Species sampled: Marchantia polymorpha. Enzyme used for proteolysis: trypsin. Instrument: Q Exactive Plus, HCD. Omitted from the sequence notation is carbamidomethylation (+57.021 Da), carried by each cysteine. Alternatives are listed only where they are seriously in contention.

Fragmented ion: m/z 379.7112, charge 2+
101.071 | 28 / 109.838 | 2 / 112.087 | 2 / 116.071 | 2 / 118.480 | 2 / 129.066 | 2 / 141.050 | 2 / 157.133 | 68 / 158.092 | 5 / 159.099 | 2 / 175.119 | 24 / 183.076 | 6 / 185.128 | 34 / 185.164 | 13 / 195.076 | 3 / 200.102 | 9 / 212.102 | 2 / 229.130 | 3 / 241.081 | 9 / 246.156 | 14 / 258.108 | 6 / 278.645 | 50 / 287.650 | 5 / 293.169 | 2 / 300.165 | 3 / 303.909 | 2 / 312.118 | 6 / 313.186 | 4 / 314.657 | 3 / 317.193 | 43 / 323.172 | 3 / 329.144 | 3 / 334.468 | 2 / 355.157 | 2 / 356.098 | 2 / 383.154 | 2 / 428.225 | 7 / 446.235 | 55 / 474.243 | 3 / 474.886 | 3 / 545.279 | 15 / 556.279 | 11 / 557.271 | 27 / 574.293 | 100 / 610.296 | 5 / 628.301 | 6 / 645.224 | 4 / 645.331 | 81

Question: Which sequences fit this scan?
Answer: LAQEAAR, probability 0.99

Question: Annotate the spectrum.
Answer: Q immonium = 101.071; R-NH3 immonium = 112.087; a(2) = 157.133; y(1)-NH3 = 158.092; y(1) = 175.119; b(2) = 185.128; int. AQ = 200.102; y(2)-NH3 = 229.130; y(2) = 246.156; int. QE = 258.108; y(5)-H2O++ = 278.645; y(5)++ = 287.650; y(3)-NH3 = 300.165; b(3) = 313.186; y(6)-NH3++ = 314.657; y(3) = 317.193; y(6)++ = 323.172; int. AQE = 329.144; y(4)-H2O = 428.225; y(4) = 446.235; y(5)-H2O = 556.279; y(5)-NH3 = 557.271; y(5) = 574.293; y(6)-NH3 = 628.301; y(6) = 645.331